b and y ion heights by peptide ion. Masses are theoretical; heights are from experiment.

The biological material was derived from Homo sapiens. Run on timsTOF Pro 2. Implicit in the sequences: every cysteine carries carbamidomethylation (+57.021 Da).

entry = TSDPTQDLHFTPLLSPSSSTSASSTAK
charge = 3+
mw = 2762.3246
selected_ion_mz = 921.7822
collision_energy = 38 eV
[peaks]
mass_to_charge = 493.262 intensity = 23 label = y5
mass_to_charge = 555.767 intensity = 40 label = y12^2
mass_to_charge = 564.299 intensity = 16 label = y6
mass_to_charge = 599.283 intensity = 51 label = y13^2
mass_to_charge = 622.283 intensity = 15 label = b11^2
mass_to_charge = 630.273 intensity = 7 label = b6
mass_to_charge = 651.331 intensity = 21 label = y7
mass_to_charge = 655.825 intensity = 23 label = y14^2
mass_to_charge = 670.810 intensity = 38 label = b12^2
mass_to_charge = 727.352 intensity = 18 label = b13^2
mass_to_charge = 745.300 intensity = 18 label = b7
mass_to_charge = 752.378 intensity = 24 label = y8
mass_to_charge = 760.894 intensity = 4 label = y16^2
mass_to_charge = 783.894 intensity = 100 label = b14^2
mass_to_charge = 811.418 intensity = 29 label = y17^2
mass_to_charge = 827.410 intensity = 27 label = b15^2
mass_to_charge = 839.411 intensity = 10 label = y9
mass_to_charge = 858.384 intensity = 21 label = b8
mass_to_charge = 919.452 intensity = 29 label = b17^2
mass_to_charge = 926.443 intensity = 14 label = y10
mass_to_charge = 995.443 intensity = 17 label = b9
mass_to_charge = 1013.475 intensity = 8 label = y11
mass_to_charge = 1067.537 intensity = 14 label = y21^2
mass_to_charge = 1110.527 intensity = 15 label = y12
mass_to_charge = 1131.566 intensity = 28 label = y22^2
mass_to_charge = 1142.511 intensity = 16 label = b10
mass_to_charge = 1197.559 intensity = 20 label = y13
mass_to_charge = 1243.559 intensity = 16 label = b11
mass_to_charge = 1310.643 intensity = 11 label = y14
$$$$

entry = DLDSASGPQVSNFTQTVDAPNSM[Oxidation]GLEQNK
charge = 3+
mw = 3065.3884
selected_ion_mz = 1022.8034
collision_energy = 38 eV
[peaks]
mass_to_charge = 344.145 intensity = 64 label = b3
mass_to_charge = 389.214 intensity = 63 label = y3
mass_to_charge = 431.177 intensity = 61 label = b4
mass_to_charge = 502.214 intensity = 48 label = b5
mass_to_charge = 518.257 intensity = 100 label = y4
mass_to_charge = 567.266 intensity = 81 label = y10^2
mass_to_charge = 589.246 intensity = 31 label = b6
mass_to_charge = 602.785 intensity = 37 label = y11^2
mass_to_charge = 631.341 intensity = 75 label = y5
mass_to_charge = 646.268 intensity = 76 label = b7
mass_to_charge = 660.298 intensity = 82 label = y12^2
mass_to_charge = 688.362 intensity = 69 label = y6
mass_to_charge = 709.833 intensity = 72 label = y13^2
mass_to_charge = 760.357 intensity = 72 label = y14^2
mass_to_charge = 824.386 intensity = 10 label = y15^2
mass_to_charge = 835.398 intensity = 58 label = y7
mass_to_charge = 871.379 intensity = 56 label = b9
mass_to_charge = 874.910 intensity = 55 label = y16^2
mass_to_charge = 922.430 intensity = 44 label = y8
mass_to_charge = 970.448 intensity = 82 label = b10
mass_to_charge = 1048.981 intensity = 67 label = y19^2
mass_to_charge = 1057.480 intensity = 10 label = b11
mass_to_charge = 1098.516 intensity = 48 label = y20^2
mass_to_charge = 1133.526 intensity = 38 label = y10
mass_to_charge = 1204.563 intensity = 24 label = y11
mass_to_charge = 1211.071 intensity = 56 label = y22^2
mass_to_charge = 1283.098 intensity = 58 label = y24^2
mass_to_charge = 1318.616 intensity = 6 label = y25^2
mass_to_charge = 1319.590 intensity = 41 label = y12
mass_to_charge = 1418.658 intensity = 23 label = y13
mass_to_charge = 1519.706 intensity = 27 label = y14
mass_to_charge = 1547.697 intensity = 32 label = b15
$$$$

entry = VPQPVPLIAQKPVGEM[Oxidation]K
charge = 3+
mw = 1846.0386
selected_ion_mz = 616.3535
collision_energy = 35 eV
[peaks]
mass_to_charge = 294.148 intensity = 42 label = y2
mass_to_charge = 325.187 intensity = 36 label = b3
mass_to_charge = 422.240 intensity = 90 label = b4
mass_to_charge = 480.212 intensity = 79 label = y4
mass_to_charge = 502.266 intensity = 50 label = y9^2
mass_to_charge = 521.308 intensity = 51 label = b5
mass_to_charge = 558.808 intensity = 51 label = y10^2
mass_to_charge = 579.281 intensity = 38 label = y5
mass_to_charge = 615.350 intensity = 37 label = y11^2
mass_to_charge = 618.361 intensity = 16 label = b6
mass_to_charge = 663.876 intensity = 91 label = y12^2
mass_to_charge = 676.333 intensity = 78 label = y6
mass_to_charge = 713.410 intensity = 43 label = y13^2
mass_to_charge = 731.445 intensity = 51 label = b7
mass_to_charge = 761.937 intensity = 100 label = y14^2
mass_to_charge = 777.456 intensity = 7 label = b15^2
mass_to_charge = 804.428 intensity = 74 label = y7
mass_to_charge = 844.529 intensity = 17 label = b8
mass_to_charge = 874.492 intensity = 44 label = y16^2
mass_to_charge = 915.566 intensity = 28 label = b9
mass_to_charge = 932.487 intensity = 43 label = y8
mass_to_charge = 1003.524 intensity = 44 label = y9
mass_to_charge = 1043.625 intensity = 12 label = b10
mass_to_charge = 1116.608 intensity = 33 label = y10
mass_to_charge = 1229.692 intensity = 17 label = y11
mass_to_charge = 1326.745 intensity = 18 label = y12
$$$$

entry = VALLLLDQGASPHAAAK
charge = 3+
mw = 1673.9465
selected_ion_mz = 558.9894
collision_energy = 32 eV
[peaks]
mass_to_charge = 284.197 intensity = 18 label = b3
mass_to_charge = 341.188 intensity = 100 label = y7^2
mass_to_charge = 360.224 intensity = 63 label = y4
mass_to_charge = 397.281 intensity = 34 label = b4
mass_to_charge = 405.217 intensity = 77 label = y9^2
mass_to_charge = 469.246 intensity = 44 label = y10^2
mass_to_charge = 497.283 intensity = 49 label = y5
mass_to_charge = 510.365 intensity = 42 label = b5
mass_to_charge = 526.760 intensity = 84 label = y11^2
mass_to_charge = 594.336 intensity = 89 label = y6
mass_to_charge = 639.844 intensity = 69 label = y13^2
mass_to_charge = 681.368 intensity = 55 label = y7
mass_to_charge = 696.386 intensity = 47 label = y14^2
mass_to_charge = 752.405 intensity = 25 label = y8
mass_to_charge = 752.928 intensity = 59 label = y15^2
mass_to_charge = 809.426 intensity = 56 label = y9
mass_to_charge = 937.485 intensity = 39 label = y10
mass_to_charge = 1052.512 intensity = 29 label = y11
mass_to_charge = 1165.596 intensity = 36 label = y12
$$$$

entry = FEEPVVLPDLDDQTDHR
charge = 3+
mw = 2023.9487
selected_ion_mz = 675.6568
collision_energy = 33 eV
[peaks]
mass_to_charge = 277.118 intensity = 48 label = b2
mass_to_charge = 312.178 intensity = 31 label = y2
mass_to_charge = 406.161 intensity = 40 label = b3
mass_to_charge = 427.205 intensity = 23 label = y3
mass_to_charge = 443.686 intensity = 11 label = y7^2
mass_to_charge = 500.228 intensity = 43 label = y8^2
mass_to_charge = 602.282 intensity = 16 label = b5
mass_to_charge = 606.268 intensity = 100 label = y10^2
mass_to_charge = 656.311 intensity = 20 label = y5
mass_to_charge = 662.810 intensity = 21 label = y11^2
mass_to_charge = 701.350 intensity = 20 label = b6
mass_to_charge = 712.344 intensity = 55 label = y12^2
mass_to_charge = 761.878 intensity = 31 label = y13^2
mass_to_charge = 771.338 intensity = 9 label = y6
mass_to_charge = 810.405 intensity = 43 label = y14^2
mass_to_charge = 814.435 intensity = 18 label = b7
mass_to_charge = 874.926 intensity = 33 label = y15^2
mass_to_charge = 886.365 intensity = 32 label = y7
mass_to_charge = 999.449 intensity = 28 label = y8
mass_to_charge = 1026.514 intensity = 23 label = b9
mass_to_charge = 1114.476 intensity = 10 label = y9
mass_to_charge = 1211.529 intensity = 18 label = y10
mass_to_charge = 1324.613 intensity = 22 label = y11
$$$$

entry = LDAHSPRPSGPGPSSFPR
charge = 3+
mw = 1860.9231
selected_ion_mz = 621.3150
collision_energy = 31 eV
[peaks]
mass_to_charge = 437.214 intensity = 52 label = b4
mass_to_charge = 621.299 intensity = 50 label = b6
mass_to_charge = 621.323 intensity = 97 label = y12^2
mass_to_charge = 669.849 intensity = 100 label = y13^2
mass_to_charge = 690.357 intensity = 50 label = y6
mass_to_charge = 713.365 intensity = 70 label = y14^2
mass_to_charge = 747.378 intensity = 28 label = y7
mass_to_charge = 781.895 intensity = 67 label = y15^2
mass_to_charge = 844.431 intensity = 30 label = y8
mass_to_charge = 901.453 intensity = 36 label = y9
$$$$

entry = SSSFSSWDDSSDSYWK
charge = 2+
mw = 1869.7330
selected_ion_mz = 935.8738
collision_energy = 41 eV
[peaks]
mass_to_charge = 409.172 intensity = 69 label = b4
mass_to_charge = 496.204 intensity = 73 label = b5
mass_to_charge = 496.255 intensity = 60 label = y3
mass_to_charge = 583.236 intensity = 58 label = b6
mass_to_charge = 583.287 intensity = 58 label = y4
mass_to_charge = 698.314 intensity = 75 label = y5
mass_to_charge = 769.315 intensity = 62 label = b7
mass_to_charge = 785.346 intensity = 51 label = y6
mass_to_charge = 872.378 intensity = 82 label = y7
mass_to_charge = 884.342 intensity = 52 label = b8
mass_to_charge = 987.405 intensity = 100 label = y8
mass_to_charge = 999.369 intensity = 43 label = b9
mass_to_charge = 1102.432 intensity = 73 label = y9
mass_to_charge = 1288.512 intensity = 69 label = y10
mass_to_charge = 1375.544 intensity = 18 label = y11
mass_to_charge = 1538.555 intensity = 27 label = b14
mass_to_charge = 1609.644 intensity = 45 label = y13
$$$$

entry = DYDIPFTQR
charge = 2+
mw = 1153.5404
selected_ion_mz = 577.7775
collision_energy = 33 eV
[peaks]
mass_to_charge = 279.098 intensity = 31 label = b2
mass_to_charge = 303.178 intensity = 23 label = y2
mass_to_charge = 394.124 intensity = 34 label = b3
mass_to_charge = 551.294 intensity = 21 label = y4
mass_to_charge = 648.346 intensity = 100 label = y5
mass_to_charge = 761.430 intensity = 28 label = y6
mass_to_charge = 876.457 intensity = 16 label = y7
$$$$

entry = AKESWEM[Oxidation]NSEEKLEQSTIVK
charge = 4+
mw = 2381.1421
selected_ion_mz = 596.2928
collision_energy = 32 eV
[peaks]
mass_to_charge = 246.181 intensity = 20 label = y2
mass_to_charge = 301.650 intensity = 12 label = b5^2
mass_to_charge = 329.182 intensity = 46 label = b3
mass_to_charge = 359.265 intensity = 8 label = y3
mass_to_charge = 459.269 intensity = 23 label = y8^2
mass_to_charge = 460.313 intensity = 31 label = y4
mass_to_charge = 523.316 intensity = 45 label = y9^2
mass_to_charge = 540.227 intensity = 31 label = b9^2
mass_to_charge = 547.345 intensity = 31 label = y5
mass_to_charge = 587.838 intensity = 32 label = y10^2
mass_to_charge = 602.293 intensity = 39 label = b5
mass_to_charge = 604.748 intensity = 34 label = b10^2
mass_to_charge = 652.359 intensity = 34 label = y11^2
mass_to_charge = 675.404 intensity = 100 label = y6
mass_to_charge = 695.875 intensity = 35 label = y12^2
mass_to_charge = 731.336 intensity = 32 label = b6
mass_to_charge = 752.896 intensity = 51 label = y13^2
mass_to_charge = 804.446 intensity = 29 label = y7
mass_to_charge = 826.414 intensity = 29 label = y14^2
mass_to_charge = 878.371 intensity = 27 label = b7
mass_to_charge = 890.935 intensity = 26 label = y15^2
mass_to_charge = 917.530 intensity = 53 label = y8
mass_to_charge = 1174.668 intensity = 26 label = y10
$$$$